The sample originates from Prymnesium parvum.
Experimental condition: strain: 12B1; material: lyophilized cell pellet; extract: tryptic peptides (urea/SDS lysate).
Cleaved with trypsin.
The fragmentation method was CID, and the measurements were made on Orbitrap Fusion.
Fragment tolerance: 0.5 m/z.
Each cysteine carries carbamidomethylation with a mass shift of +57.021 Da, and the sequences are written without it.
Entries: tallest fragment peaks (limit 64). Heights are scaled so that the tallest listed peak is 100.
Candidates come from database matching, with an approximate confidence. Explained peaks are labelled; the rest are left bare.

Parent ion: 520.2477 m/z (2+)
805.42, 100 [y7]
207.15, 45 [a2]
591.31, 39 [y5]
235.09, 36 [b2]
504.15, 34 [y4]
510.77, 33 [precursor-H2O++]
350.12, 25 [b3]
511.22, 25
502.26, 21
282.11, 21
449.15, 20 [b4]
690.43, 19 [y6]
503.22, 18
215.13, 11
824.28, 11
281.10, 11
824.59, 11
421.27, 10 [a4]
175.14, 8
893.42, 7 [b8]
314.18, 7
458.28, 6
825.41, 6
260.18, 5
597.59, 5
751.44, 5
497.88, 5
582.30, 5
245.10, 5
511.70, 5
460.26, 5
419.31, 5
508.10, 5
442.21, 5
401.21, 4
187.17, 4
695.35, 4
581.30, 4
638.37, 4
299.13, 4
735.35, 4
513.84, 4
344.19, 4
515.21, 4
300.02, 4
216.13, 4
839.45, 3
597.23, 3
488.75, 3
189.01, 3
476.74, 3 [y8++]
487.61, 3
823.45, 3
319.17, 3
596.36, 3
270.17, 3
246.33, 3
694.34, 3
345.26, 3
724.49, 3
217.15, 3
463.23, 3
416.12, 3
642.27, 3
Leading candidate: SFDVSEEVK (prob. 0.99)
Modified residues: none; Molecular formula: C45H70N10O18; Calculated mass: 1038.4870 Da; Bond coverage: 6 of 8; Source protein: Pyruvate dehydrogenase E1 component subunit beta (AB1Y20_019886, A0AB34JWF9); Residues: 205-213; Measured neutral mass: 1038.481 Da; Order not shown by the fragments: E6-V8